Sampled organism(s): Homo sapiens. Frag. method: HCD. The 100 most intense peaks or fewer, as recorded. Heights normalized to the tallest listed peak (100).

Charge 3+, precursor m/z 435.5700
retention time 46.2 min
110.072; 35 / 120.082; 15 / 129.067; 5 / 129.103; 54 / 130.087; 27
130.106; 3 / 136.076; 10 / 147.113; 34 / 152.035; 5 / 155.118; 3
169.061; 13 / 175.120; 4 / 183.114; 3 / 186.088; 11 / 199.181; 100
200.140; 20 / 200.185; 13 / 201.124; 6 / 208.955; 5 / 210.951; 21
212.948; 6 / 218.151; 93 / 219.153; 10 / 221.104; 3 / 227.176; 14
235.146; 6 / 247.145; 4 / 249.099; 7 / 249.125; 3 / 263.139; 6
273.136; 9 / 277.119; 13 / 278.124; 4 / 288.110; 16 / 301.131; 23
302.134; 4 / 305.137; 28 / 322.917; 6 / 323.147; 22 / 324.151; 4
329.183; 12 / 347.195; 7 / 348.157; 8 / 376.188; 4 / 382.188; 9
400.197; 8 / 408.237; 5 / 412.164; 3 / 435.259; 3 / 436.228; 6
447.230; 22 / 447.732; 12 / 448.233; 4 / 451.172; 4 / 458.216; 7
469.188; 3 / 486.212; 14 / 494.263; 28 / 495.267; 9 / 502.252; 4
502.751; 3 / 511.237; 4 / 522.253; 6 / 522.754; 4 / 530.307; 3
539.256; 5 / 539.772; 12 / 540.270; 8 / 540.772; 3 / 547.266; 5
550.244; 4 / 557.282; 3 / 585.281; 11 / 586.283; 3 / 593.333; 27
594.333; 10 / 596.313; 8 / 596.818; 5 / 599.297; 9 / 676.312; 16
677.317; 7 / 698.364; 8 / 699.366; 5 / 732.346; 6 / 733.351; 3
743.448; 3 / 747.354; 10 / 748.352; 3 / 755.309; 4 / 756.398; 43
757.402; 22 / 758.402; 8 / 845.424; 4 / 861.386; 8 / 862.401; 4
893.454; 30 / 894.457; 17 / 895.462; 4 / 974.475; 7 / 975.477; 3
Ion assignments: y1 147.113; y2 218.151; y3 347.195; y4 494.263; y5 593.333; y6 756.398; y7 893.454; y7 2+ 447.230; y9 2+ 539.772; y10 2+ 596.313; b2 227.176; y1-H2O 129.103; y1-NH3 130.087; y2-H2O 200.140; y2-NH3 201.124; y3-H2O 329.183; y8-H2O 2+ 502.252; a2 199.181; int(GQ) 186.088; int(YV-CO) 235.146; int(VF) 247.145; int(FE-CO) 249.125; int(YV) 263.139; int(HY-CO) 273.136; int(FE) 277.119; int(HY) 301.131; int(GQH) 323.147; int(FEA) 348.157; int(VFE) 376.188; int(HYV) 400.197; int(GQHY) 486.212; int(YVFE) 539.256; int(HYVF) 547.266; imm. H 110.072; imm. F 120.082; imm. Y 136.076; y1-H2O iso1 130.106; a2 iso1 200.185; y2 iso1 219.153; int(FE) iso1 278.124; int(HY) iso1 302.134; int(GQH) iso1 324.151; y7 2+ iso1 447.732; y7 2+ iso2 448.233; y4 iso1 495.267; y8-H2O 2+ iso1 502.751; y9 2+ iso1 540.270; y9 2+ iso2 540.772; y5 iso1 594.333; y10 2+ iso1 596.818; y6 iso1 757.402; y6 iso2 758.402; y7 iso1 894.457; y7 iso2 895.462
Assignment: LLGQHYVFEAK (prob. 90%)
Mods: none
Mass error: -3.3 ppm
Bond coverage: 9 of 10
Protein: KIF-binding protein (KIFBP, Q96EK5)
Position in protein: 397-407
Order not shown by the fragments: G3-Q4